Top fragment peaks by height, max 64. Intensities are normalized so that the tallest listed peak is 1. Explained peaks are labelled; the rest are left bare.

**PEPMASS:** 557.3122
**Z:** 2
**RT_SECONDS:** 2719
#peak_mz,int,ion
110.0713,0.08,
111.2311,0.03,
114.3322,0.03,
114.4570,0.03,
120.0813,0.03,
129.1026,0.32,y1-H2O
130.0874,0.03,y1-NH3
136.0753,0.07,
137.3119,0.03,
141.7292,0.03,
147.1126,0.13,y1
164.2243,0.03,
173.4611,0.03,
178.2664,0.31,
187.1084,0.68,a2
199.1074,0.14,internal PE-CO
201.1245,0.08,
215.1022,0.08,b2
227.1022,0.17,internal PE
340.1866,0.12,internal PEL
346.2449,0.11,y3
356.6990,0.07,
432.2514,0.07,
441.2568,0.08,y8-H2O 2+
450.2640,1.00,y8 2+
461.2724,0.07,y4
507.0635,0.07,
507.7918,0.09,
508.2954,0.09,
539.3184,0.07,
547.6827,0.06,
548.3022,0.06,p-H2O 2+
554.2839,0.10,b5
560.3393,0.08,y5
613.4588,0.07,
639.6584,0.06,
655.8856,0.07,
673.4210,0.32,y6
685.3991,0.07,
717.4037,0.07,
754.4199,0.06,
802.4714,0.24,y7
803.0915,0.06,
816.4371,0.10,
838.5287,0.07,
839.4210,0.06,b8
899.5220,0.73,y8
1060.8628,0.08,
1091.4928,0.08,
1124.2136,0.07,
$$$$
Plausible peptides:
* DVPELVDAKK: secure, 99%
Modifications: none; Formula: C49H84N12O17; Explained intensity: 68%; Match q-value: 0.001; Protein match: Refilin-B (RFLNB, Q8N5W9); Position in protein: 9-18; Taxon: Homo sapiens; Observed mass: 1112.610 Da; Order not fixed by the main ion series: D1-V2

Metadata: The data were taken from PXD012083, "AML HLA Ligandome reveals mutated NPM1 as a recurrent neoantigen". The sample was taken from Homo sapiens. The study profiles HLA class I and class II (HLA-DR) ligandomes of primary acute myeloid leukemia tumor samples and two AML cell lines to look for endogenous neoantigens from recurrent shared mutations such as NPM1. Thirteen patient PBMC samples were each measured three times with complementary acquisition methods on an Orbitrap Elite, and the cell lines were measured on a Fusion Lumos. Conditions of this sample: clinical group: acute myeloid leukemia; extract: HLA-bound peptides (immunoprecipitation). Peptides analyzed as is, no protease digest. Fragmentation technique: HCD.